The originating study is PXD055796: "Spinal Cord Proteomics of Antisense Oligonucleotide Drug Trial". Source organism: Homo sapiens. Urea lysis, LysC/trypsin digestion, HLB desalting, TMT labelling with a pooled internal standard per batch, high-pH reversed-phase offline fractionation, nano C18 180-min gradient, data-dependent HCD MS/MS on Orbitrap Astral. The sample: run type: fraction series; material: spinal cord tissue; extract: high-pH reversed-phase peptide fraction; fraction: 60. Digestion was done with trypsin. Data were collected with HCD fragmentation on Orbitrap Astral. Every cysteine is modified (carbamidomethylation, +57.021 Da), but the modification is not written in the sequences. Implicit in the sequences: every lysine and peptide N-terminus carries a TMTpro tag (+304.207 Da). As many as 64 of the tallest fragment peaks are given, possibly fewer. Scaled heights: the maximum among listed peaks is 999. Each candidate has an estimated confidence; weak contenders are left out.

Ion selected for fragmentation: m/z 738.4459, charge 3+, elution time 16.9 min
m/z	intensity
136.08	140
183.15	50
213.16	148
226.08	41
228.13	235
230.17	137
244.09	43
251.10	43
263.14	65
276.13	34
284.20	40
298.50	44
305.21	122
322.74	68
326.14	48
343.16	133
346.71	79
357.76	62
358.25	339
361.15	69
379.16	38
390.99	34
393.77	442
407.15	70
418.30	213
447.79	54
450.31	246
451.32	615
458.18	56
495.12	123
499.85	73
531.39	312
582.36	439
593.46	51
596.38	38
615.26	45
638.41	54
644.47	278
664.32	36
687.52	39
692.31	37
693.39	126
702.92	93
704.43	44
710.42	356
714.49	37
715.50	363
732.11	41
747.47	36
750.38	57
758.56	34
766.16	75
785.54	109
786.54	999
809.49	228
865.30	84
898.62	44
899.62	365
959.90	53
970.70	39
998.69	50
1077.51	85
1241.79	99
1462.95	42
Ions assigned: 451.32 is y1 +K | 582.36 is y2 +M | 710.42 is y3 +Q | 809.49 is y4 +V | 418.30 is b1 +L | 531.39 is b2 +L | 644.47 is b3 +L | 715.50 is b4 +A | 786.54 is b5 +A | 899.62 is b6 +L | 998.69 is b7 +V | 1241.79 is b9 +QD | 693.39 is y3-17 | 970.70 is a7 | 213.16 is int. LV | 228.13 is int. VQ | 244.09 is int. QD | 284.20 is int. ALV | 343.16 is int. VQD | 407.15 is int. QDY | 136.08 is immonium Y | 305.21 is whole tag
Top hit: LLLAALVQDYVQMK (99%)
Molecular formula: C90[13C]14H175N19[15N]4O26S | Precursor error: +0.4 ppm | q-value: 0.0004 | Measured neutral mass: 2212.316 Da